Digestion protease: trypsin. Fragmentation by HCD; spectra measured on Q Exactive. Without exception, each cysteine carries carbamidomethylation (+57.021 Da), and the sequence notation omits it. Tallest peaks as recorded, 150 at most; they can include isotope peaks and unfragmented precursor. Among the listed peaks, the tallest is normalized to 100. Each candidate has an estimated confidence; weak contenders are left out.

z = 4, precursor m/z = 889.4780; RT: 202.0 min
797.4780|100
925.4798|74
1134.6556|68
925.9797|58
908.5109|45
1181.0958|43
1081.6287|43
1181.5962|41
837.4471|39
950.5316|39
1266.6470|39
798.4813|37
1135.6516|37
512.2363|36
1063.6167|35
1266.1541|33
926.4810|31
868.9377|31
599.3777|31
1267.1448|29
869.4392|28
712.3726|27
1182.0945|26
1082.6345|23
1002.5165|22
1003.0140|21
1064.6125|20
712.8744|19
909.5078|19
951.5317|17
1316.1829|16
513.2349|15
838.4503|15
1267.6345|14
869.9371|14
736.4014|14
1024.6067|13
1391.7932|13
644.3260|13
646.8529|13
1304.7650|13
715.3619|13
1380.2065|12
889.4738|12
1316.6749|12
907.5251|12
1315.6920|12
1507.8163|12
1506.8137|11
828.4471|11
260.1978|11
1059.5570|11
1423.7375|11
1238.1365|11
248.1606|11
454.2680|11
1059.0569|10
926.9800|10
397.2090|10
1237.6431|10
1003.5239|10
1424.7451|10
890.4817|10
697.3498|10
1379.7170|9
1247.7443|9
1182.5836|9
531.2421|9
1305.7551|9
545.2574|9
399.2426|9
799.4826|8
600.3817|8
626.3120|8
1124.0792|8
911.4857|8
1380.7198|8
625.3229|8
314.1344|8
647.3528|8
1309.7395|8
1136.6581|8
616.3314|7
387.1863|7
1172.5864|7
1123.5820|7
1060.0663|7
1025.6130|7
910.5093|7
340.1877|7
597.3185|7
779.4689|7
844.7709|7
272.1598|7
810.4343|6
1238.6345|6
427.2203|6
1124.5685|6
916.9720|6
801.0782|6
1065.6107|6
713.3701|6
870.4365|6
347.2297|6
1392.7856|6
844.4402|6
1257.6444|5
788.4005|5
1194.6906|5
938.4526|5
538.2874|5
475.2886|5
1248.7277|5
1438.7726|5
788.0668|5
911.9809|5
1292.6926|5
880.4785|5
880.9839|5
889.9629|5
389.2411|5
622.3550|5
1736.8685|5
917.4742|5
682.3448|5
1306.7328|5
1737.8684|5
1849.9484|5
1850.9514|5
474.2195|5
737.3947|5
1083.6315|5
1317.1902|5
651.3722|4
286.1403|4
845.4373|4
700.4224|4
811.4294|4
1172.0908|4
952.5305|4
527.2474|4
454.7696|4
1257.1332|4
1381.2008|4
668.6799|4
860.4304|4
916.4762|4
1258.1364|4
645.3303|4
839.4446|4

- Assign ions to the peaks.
  * 260.1978 = y2 +LK
* 389.2411 = y3 +E
* 599.3777 = y5 +PL
* 700.4224 = y6 +T
* 797.4780 = y7 +P
* 399.2426 = y7++
* 1024.6067 = y9 +VQ
* 1081.6287 = y10 +G
* 1309.7395 = y12 +DL
* 1438.7726 = y13 +E
* 597.3185 = b10++
* 1292.6926 = b11 +V
* 646.8529 = b11++
* 1423.7375 = b12 +M
* 712.3726 = b12++
* 1736.8685 = b15 +PTD
* 868.9377 = b15++
* 1849.9484 = b16 +L
* 925.4798 = b16++
* 1002.5165 = b18++ +PG
* 668.6799 = b18+++
* 1059.0569 = b19++ +L
* 1123.5820 = b20++ +E
* 1181.0958 = b21++ +D
* 1237.6431 = b22++ +L
* 1266.1541 = b23++ +G
* 844.4402 = b23+++
* 1315.6920 = b24++ +V
* 1379.7170 = b25++ +Q
* 779.4689 = y7-H2O
* 907.5251 = y8-H2O
* 908.5109 = y8-NH3
* 454.2680 = y8-H2O++
* 1063.6167 = y10-H2O
* 860.4304 = b15-NH3++
* 916.4762 = b16-H2O++
* 916.9720 = b16-NH3++
* 1172.0908 = b21-H2O++
* 1172.5864 = b21-NH3++
* 1257.1332 = b23-H2O++
* 889.4738 = precursor++++
* 286.1403 = internal-DLG
* 314.1344 = internal-PTD
* 340.1877 = internal-PLE
* 397.2090 = internal-PGLE
* 427.2203 = internal-PTDL
* 512.2363 = internal-PGLED
* 538.2874 = internal-PTPLE
* 625.3229 = internal-PGLEDL
* 651.3722 = internal-PTPLEL
* 454.7696 = y8-H2O++ iso1
* 513.2349 = internal-PGLED iso1
* 600.3817 = y5 iso1
* 647.3528 = b11++ iso1
* 712.8744 = b12++ iso1
* 713.3701 = b12++ iso2
* 798.4813 = y7 iso1
* 799.4826 = y7 iso2
* 844.7709 = b23+++ iso1
* 869.4392 = b15++ iso1
* 869.9371 = b15++ iso2
* 870.4365 = b15++ iso3
* 909.5078 = y8-NH3 iso1
* 910.5093 = y8-NH3 iso2
* 917.4742 = b16-NH3++ iso1
* 925.9797 = b16++ iso1
* 926.4810 = b16++ iso2
* 926.9800 = b16++ iso3
* 1003.0140 = b18++ iso1
* 1003.5239 = b18++ iso2
* 1025.6130 = y9 iso1
* 1059.5570 = b19++ iso1
* 1060.0663 = b19++ iso2
* 1064.6125 = y10-H2O iso1
* 1065.6107 = y10-H2O iso2
* 1082.6345 = y10 iso1
* 1083.6315 = y10 iso2
* 1124.0792 = b20++ iso1
* 1181.5962 = b21++ iso1
* 1182.0945 = b21++ iso2
* 1238.1365 = b22++ iso1
* 1238.6345 = b22++ iso2
* 1257.6444 = b23-H2O++ iso1
* 1258.1364 = b23-H2O++ iso2
* 1266.6470 = b23++ iso1
* 1267.1448 = b23++ iso2
* 1316.1829 = b24++ iso1
* 1316.6749 = b24++ iso2
* 1424.7451 = b12 iso1
* 1737.8684 = b15 iso1
* 1850.9514 = b16 iso1

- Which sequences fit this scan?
  - DKVERIHISDVMPTDLPGLEDLGVQPTPLELK: very high
Likely co-fragmented peptide: TAVDSGIALLTNFQVTK, 2+, precursor 889.49. Ions: y2 248.1606, b3 272.1598, y3 347.2297, b4 387.1863, b5 474.2195, y4 475.2886, b6 531.2421, y5 622.3550, b7 644.3260, b8 715.3619, y6 736.4014, b9 828.4471, y7 837.4471, y8 950.5316, y10 1134.6556, y11 1247.7443, y12 1304.7650, y13 1391.7932, y14 1506.8137